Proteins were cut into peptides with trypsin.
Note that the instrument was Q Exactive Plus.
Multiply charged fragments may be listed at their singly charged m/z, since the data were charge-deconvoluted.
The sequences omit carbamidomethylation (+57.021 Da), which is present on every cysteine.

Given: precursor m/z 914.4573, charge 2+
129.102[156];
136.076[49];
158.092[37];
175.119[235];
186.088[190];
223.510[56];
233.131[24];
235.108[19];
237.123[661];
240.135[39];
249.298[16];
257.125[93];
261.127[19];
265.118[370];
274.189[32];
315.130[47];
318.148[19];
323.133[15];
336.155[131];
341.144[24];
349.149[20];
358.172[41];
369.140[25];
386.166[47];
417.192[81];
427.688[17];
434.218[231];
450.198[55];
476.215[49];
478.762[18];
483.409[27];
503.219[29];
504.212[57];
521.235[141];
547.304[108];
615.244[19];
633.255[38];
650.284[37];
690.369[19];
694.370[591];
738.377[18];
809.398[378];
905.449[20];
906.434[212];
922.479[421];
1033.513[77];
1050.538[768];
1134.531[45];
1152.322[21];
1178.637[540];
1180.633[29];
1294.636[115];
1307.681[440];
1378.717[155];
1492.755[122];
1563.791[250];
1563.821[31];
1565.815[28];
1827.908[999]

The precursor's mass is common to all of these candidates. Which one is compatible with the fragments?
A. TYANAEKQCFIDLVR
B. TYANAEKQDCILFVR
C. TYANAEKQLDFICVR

Answer: C
Matched b and y fragment ions: 15 for A, 15 for B and 20 for C.

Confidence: 0.99
Peak labels: parent+ = 1827.908, y_8+ = 1050.538, a_2+ = 237.123, y_5+ = 694.370, y_9+ = 1178.637, y_10+ = 1307.681, y_7+ = 922.479, y_6+ = 809.398, b_2+ = 265.118, y_13+ = 1563.791, y_1+ = 175.119, y_3+ = 434.218, b_8+ = 906.434, AN internal = 186.088, y_11+ = 1378.717, b_5+ = 521.235, b_3+ = 336.155, y_12+ = 1492.755, y_4+ = 547.304, ANA internal = 257.125, y_3-NH3+ = 417.192, y_8-NH3+ = 1033.513, b_5-NH3+ = 504.212, b_4+ = 450.198, imm. Y = 136.076, ANAE internal = 386.166, NAE internal = 315.130, b_10+ = 1134.531, b_6-NH3+ = 633.255, y_1-NH3+ = 158.092, b_6+ = 650.284, y_2+ = 274.189, b_5-H2O+ = 503.219, parent-H2O++ = 905.449, YAN internal = 349.149, YA internal = 235.108, b_3-H2O+ = 318.148, y_12-NH3++ = 738.377